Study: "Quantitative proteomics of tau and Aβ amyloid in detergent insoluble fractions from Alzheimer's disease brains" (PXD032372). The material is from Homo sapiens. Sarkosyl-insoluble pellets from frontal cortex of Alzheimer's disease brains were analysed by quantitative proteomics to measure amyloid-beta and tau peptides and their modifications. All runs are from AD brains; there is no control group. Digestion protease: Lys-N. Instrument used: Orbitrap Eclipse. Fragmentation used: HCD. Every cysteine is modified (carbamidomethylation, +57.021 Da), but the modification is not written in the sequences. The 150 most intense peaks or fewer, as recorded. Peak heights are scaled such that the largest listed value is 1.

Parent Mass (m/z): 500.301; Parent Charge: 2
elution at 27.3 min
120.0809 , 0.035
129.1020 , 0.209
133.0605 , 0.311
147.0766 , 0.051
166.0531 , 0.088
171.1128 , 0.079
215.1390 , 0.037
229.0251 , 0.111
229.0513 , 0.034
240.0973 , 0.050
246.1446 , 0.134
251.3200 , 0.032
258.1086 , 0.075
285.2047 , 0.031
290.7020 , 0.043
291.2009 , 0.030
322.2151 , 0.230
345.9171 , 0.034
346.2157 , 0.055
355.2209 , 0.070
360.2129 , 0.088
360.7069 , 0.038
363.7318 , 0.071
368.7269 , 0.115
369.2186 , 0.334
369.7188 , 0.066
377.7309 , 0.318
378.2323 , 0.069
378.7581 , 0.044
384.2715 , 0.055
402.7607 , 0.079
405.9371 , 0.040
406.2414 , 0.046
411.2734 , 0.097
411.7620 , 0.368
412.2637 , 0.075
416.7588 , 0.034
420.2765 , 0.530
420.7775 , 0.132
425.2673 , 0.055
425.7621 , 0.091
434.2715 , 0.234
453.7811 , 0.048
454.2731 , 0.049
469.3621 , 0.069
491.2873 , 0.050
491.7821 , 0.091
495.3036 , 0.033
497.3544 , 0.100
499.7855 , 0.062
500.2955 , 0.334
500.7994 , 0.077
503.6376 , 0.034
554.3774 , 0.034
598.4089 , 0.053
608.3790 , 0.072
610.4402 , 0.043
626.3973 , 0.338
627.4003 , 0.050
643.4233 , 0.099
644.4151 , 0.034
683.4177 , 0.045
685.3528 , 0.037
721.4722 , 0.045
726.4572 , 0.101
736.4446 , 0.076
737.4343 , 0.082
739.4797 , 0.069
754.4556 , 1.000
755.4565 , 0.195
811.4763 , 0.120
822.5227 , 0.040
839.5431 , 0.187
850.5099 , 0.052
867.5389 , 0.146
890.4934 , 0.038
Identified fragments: 133.06 is y2 +GG; 246.14 is y3 +L; 285.20 is b2 +KR; 384.27 is b3 +V; 497.35 is b4 +I; 626.40 is b5 +E; 754.46 is b6 +Q; 377.73 is b6^2+; 867.54 is b7 +L; 434.27 is b7^2+; 736.44 is b6-H2O; 737.43 is b6-NH3; 368.73 is b6-H2O^2+; 369.22 is b6-NH3^2+; 850.51 is b7-NH3; 425.27 is b7-H2O^2+; 425.76 is b7-NH3^2+; 453.78 is b8-H2O^2+; 454.27 is b8-NH3^2+; 469.36 is a4; 726.46 is a6; 839.54 is a7; 491.78 is precursor-NH3^2+; 171.11 is int LG; 240.10 is int EQ-H2O; 258.11 is int EQ; 369.72 is b6-NH3^2+ 13C; 378.23 is b6^2+ 13C; 627.40 is b5 13C; 755.46 is b6 13C
Candidates: {"KRVIEQLGG": 0.99}
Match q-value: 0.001; From protein: V-type proton ATPase subunit H (ATP6V1H, Q9UI12); Residues: 425-433; Protein's organism: Homo sapiens